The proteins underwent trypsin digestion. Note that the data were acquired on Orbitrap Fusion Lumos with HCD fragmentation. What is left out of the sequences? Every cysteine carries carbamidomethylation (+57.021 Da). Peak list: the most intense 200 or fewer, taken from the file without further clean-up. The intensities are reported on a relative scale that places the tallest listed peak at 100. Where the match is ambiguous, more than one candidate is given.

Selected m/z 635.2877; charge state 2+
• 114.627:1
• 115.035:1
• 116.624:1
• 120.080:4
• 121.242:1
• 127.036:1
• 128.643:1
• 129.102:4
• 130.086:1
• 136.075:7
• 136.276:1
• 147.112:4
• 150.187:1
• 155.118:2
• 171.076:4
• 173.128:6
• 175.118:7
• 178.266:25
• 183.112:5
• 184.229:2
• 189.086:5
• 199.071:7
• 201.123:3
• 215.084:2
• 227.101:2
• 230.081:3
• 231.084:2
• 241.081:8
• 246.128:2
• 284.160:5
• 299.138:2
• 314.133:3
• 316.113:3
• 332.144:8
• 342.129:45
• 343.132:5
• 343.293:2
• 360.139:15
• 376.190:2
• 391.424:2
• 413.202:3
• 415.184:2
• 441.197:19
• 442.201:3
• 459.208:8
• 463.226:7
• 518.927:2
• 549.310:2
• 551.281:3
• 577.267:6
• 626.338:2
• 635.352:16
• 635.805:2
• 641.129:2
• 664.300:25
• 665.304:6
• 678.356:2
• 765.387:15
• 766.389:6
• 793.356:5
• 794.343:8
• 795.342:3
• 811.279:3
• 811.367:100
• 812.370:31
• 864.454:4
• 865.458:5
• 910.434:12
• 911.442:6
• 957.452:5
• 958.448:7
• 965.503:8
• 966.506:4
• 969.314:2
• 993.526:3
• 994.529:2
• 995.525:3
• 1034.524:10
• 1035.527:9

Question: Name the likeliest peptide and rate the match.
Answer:
#1 (+42.01)-TDTVFSNSSNR - high, 99%

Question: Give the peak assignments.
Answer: 175.118 y1 | 376.190 y3 | 463.226 y4 | 577.267 y5 | 664.300 y6 | 811.367 y7 | 910.434 y8 | 360.139 b3 | 459.208 b4 | 793.356 y7-H2O | 794.343 y7-NH3 | 241.081 b2-H2O | 342.129 b3-H2O | 441.197 b4-H2O | 332.144 a3 | 173.128 int. TV-CO | 183.112 int. TV-H2O | 201.123 int. TV | 120.080 immonium F | 343.132 b3-H2O isotope | 442.201 b4-H2O isotope | 665.304 y6 isotope | 795.342 y7-NH3 isotope | 812.370 y7 isotope | 911.442 y8 isotope

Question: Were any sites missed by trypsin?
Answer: No.

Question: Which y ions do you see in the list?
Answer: y1, y3, y4, y5, y6, y7 and y8.

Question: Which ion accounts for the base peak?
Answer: m/z 811.367 is labelled y7, which refers to the last 7 residues (FSNSSNR), charge 1+.